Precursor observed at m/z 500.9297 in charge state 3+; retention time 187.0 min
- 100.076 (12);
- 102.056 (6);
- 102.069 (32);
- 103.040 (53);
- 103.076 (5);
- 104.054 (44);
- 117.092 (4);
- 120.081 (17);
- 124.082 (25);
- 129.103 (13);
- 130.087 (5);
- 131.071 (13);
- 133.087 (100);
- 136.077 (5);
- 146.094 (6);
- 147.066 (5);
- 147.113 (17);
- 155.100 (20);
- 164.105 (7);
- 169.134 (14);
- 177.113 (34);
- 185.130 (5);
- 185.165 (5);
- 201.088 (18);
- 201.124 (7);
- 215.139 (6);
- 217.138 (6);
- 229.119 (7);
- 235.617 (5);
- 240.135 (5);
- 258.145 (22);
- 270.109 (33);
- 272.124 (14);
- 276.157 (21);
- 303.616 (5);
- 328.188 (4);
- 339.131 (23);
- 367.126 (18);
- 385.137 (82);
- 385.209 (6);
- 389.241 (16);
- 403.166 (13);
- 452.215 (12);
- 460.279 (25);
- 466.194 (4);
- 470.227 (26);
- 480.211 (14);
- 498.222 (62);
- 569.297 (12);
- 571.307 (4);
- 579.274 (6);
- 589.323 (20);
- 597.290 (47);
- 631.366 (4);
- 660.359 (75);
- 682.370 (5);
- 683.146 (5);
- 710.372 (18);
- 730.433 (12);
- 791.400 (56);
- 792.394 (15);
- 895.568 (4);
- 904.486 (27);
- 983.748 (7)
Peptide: PGDDIVLMAEALEK
Confidence in the match: 0.90
Not ruled out: none
PTMs: none; Molecular formula: C65H109N15O23S; Error: +8.7 ppm; Residues whose order the peaks leave open: P1-D3
Peaks accounted for: immonium E at 102.056, immonium M at 104.054, y1-H2O at 129.103, y1-NH3 at 130.087, y1 at 147.113, int(AL) at 185.130, int(AE) at 201.088, int(DI-CO) at 201.124, int(DI) at 229.119, y2-H2O at 258.145, b3 at 270.109, int(AEA) at 272.124, y2 at 276.157, int(DIV) at 328.188, b4-H2O at 367.126, b4 at 385.137, int(AEAL) at 385.209, y3 at 389.241, int(MAEA) at 403.166, y4 at 460.279, a5 at 470.227, b5-H2O at 480.211, b5 at 498.222, a6 at 569.297, y5-H2O at 571.307, y5 at 589.323, b6 at 597.290, y6 at 660.359, b7 at 710.372, y7 at 791.400, y8 at 904.486

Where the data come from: Sample species: Homo sapiens. Protein cleavage by trypsin. Fragmentation technique: HCD.